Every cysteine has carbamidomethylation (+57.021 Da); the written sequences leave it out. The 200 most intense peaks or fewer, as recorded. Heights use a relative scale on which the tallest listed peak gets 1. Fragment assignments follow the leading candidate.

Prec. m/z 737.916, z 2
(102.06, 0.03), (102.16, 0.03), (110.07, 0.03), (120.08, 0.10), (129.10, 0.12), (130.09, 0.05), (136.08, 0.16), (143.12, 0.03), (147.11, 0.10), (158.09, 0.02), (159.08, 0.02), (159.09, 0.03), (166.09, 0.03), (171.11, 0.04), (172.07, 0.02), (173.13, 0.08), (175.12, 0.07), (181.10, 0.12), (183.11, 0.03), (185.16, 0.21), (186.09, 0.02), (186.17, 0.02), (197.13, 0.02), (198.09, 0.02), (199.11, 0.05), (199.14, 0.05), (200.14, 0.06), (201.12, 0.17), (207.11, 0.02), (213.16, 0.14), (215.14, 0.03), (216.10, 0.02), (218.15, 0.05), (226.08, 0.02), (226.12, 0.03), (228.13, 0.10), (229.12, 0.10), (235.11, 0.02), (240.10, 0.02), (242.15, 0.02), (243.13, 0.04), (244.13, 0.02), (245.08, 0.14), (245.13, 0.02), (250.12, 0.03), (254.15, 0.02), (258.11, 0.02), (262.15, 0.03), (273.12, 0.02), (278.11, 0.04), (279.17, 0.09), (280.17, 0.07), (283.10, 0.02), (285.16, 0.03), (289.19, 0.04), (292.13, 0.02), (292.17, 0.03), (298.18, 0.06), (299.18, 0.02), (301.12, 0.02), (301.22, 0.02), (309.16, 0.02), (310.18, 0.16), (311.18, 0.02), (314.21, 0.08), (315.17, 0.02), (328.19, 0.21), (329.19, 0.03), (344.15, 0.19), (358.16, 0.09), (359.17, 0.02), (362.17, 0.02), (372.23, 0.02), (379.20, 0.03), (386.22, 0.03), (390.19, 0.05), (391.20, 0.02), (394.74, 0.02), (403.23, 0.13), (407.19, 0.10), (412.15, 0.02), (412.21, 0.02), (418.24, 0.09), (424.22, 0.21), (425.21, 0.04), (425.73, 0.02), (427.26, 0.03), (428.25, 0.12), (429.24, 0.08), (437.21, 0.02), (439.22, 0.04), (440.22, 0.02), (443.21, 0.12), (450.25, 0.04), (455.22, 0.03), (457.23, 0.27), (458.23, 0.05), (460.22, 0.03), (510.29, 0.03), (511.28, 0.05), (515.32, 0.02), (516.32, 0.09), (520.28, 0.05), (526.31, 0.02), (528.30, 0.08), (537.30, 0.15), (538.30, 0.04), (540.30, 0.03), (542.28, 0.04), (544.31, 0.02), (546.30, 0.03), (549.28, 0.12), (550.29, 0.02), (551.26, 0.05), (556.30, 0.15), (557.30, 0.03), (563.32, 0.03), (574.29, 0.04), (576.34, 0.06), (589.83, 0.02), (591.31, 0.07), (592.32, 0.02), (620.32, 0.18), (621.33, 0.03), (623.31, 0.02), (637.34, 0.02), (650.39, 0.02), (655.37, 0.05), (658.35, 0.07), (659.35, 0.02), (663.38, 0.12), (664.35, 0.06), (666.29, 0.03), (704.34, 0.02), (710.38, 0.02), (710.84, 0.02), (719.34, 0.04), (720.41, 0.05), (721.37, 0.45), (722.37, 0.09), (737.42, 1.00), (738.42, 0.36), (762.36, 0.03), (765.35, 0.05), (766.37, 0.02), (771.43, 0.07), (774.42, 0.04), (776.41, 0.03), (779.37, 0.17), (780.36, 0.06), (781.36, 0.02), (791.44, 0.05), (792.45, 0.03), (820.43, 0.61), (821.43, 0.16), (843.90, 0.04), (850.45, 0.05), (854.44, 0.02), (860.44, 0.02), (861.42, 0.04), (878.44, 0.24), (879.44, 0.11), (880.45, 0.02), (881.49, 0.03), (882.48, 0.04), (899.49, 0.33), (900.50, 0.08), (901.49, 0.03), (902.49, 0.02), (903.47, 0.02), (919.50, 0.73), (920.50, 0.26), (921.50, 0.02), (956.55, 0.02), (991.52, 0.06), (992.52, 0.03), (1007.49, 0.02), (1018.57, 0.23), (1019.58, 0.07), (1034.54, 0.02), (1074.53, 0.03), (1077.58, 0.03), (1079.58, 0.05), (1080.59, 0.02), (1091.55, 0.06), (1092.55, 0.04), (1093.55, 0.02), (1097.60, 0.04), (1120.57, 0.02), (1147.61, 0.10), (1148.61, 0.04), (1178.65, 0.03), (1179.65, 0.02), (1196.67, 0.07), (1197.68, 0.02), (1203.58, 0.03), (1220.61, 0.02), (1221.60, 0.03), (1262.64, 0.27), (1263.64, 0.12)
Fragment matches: y1 +F at 166.09; y2 +L at 279.17; y5 +PTV at 576.34; b2 +KA at 200.14; b6 at 544.31; b7 +N at 658.35; b8 +L at 771.43; b8²⁺ at 386.22; b9 +Q at 899.49; b9²⁺ at 450.25; b11 +PT at 1097.60; b12 +V at 1196.67; b13²⁺ +L at 655.37; b2-NH3 at 183.11; b3-NH3 at 254.15; b9-H2O at 881.49; b11-H2O at 1079.58; b11-H2O²⁺ at 540.30; b12-H2O at 1178.65; b12-H2O²⁺ at 589.83; a6 at 516.32; Imm-F at 120.08; b7 13C at 659.35; b9 13C at 900.50; b11-H2O 13C at 1080.59; b12-H2O 13C at 1179.65; b12 13C at 1197.68
First choice: KAATATNLQPTVLF - 80%

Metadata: The sample material stems from Segatella baroniae B14. Sample conditions: strain: B14; material: cells; medium: M2-B. Enzyme used for proteolysis: trypsin. MS/MS on Q Exactive HF, fragmentation by HCD.